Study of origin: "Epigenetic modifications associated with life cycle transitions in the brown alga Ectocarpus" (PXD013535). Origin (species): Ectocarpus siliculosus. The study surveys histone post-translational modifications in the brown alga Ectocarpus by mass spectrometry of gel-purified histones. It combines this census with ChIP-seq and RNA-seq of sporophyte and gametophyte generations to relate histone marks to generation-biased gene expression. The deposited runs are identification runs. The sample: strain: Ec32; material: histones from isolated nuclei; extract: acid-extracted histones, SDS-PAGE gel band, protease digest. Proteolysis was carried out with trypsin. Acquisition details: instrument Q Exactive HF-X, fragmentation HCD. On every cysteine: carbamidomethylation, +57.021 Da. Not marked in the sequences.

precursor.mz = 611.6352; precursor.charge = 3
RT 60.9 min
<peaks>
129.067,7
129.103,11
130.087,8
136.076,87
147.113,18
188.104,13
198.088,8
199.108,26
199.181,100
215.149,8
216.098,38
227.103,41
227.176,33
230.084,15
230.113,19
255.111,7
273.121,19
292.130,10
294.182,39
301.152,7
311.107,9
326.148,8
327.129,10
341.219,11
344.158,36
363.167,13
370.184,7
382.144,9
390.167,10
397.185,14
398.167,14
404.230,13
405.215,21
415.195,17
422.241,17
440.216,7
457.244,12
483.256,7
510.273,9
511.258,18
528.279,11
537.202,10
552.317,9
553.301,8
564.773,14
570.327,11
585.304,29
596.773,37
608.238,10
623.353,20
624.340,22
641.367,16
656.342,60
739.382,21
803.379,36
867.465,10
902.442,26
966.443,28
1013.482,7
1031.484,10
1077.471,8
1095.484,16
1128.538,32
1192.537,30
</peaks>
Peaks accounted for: y1 = 147.11 | y2 = 294.18 | y3 = 422.24 | y4 = 585.30 | y5 = 656.34 | y6 = 803.38 | y7 = 966.44 | y8 = 1095.48 | y9 = 1192.54 | y9 2+ = 596.77 | b2 = 227.18 | b3 = 341.22 | b6 = 570.33 | b7 = 641.37 | b9 = 867.47 | y1-H2O = 129.10 | y1-NH3 = 130.09 | y3-H2O = 404.23 | y3-NH3 = 405.22 | y6-CH4SO = 739.38 | y7-CH4SO = 902.44 | y8-CH4SO = 1031.48 | y8-H2O = 1077.47 | y9-CH4SO = 1128.54 | y9-CH4SO 2+ = 564.77 | b6-H2O = 552.32 | b6-NH3 = 553.30 | b7-H2O = 623.35 | b7-NH3 = 624.34 | a2 = 199.18 | internal-GA = 129.07 | internal-NT-CO = 188.10 | internal-NT-H2O = 198.09 | internal-PE-CO = 199.11 | internal-NT = 216.10 | internal-PE = 227.10 | internal-TGA = 230.11 | internal-NTG-H2O = 255.11 | internal-NTG = 273.12 | internal-YQ = 292.13 | internal-TGAA = 301.15 | internal-YM[Oxidation] = 311.11 | internal-NTGA = 344.16 | internal-AYQ = 363.17 | internal-YM[Oxidation]A = 382.14 | internal-PEY = 390.17 | internal-PEYM[Oxidation] = 537.20 | internal-PEYM[Oxidation]A = 608.24 | imm(Y) = 136.08
Rank 1: LINTGAAPEYM[Oxidation]AYQFK, 99%
Monoisotopic mass: 1831.8815 Da
Error: +1.3 ppm
Intensity explained: 87%
Bonds covered: 12 of 15
Organism: Ectocarpus siliculosus
Residues whose order the peaks leave open: T4-A6